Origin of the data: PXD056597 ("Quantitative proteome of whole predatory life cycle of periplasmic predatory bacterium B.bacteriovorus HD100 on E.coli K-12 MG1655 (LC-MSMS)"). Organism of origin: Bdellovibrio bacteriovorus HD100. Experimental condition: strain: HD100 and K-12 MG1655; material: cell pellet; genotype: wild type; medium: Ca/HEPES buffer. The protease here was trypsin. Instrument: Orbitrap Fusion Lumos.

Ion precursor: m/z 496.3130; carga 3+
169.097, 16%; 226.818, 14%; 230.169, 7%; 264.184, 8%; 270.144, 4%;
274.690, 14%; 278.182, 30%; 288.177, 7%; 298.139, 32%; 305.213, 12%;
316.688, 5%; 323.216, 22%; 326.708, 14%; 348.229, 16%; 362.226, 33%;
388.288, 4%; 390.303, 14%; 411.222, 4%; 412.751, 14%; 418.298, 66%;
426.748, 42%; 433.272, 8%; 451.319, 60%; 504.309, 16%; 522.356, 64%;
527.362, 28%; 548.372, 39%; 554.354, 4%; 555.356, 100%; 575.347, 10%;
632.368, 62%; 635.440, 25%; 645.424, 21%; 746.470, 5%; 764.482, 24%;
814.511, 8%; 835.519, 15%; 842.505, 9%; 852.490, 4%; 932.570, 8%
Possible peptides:
- (tmtpro)-LHPAEIAK(tmtpro) (near certain, 99%)
Modified residues: a TMTpro tag on the N-terminus and a TMTpro tag on K8
Precursor mass error: +0.5 ppm
Backbone bonds with an ion: 7 of 7
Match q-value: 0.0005
Order not shown by the fragments: none
What each peak is:
169.097, 16% "PA internal"; 226.818, 14% "unknown"; 230.169, 7% "unknown"; 264.184, 8% "unknown"; 270.144, 4% "unknown";
274.690, 14% "unknown"; 278.182, 30% "b2++"; 288.177, 7% "unknown"; 298.139, 32% "PAE internal"; 305.213, 12% "whole tag";
316.688, 5% "unknown"; 323.216, 22% "unknown"; 326.708, 14% "b3++"; 348.229, 16% "unknown"; 362.226, 33% "b4++";
388.288, 4% "unknown"; 390.303, 14% "a1"; 411.222, 4% "PAEI internal"; 412.751, 14% "unknown"; 418.298, 66% "b1";
426.748, 42% "b5++"; 433.272, 8% "unknown"; 451.319, 60% "y1"; 504.309, 16% "unknown"; 522.356, 64% "y2";
527.362, 28% "a2"; 548.372, 39% "unknown"; 554.354, 4% "unknown"; 555.356, 100% "b2"; 575.347, 10% "unknown";
632.368, 62% "unknown"; 635.440, 25% "y3"; 645.424, 21% "unknown"; 746.470, 5% "y4-H2O"; 764.482, 24% "y4";
814.511, 8% "unknown"; 835.519, 15% "y5"; 842.505, 9% "unknown"; 852.490, 4% "b5"; 932.570, 8% "y6"
Likely co-fragmented peptide: (tmtpro)-QAAGPLPPK(tmtpro), charge 3, m/z 496.31; its peaks: b2 504.309, y2 548.372, b3 575.347, b4 632.368, y3 645.424, b6 842.505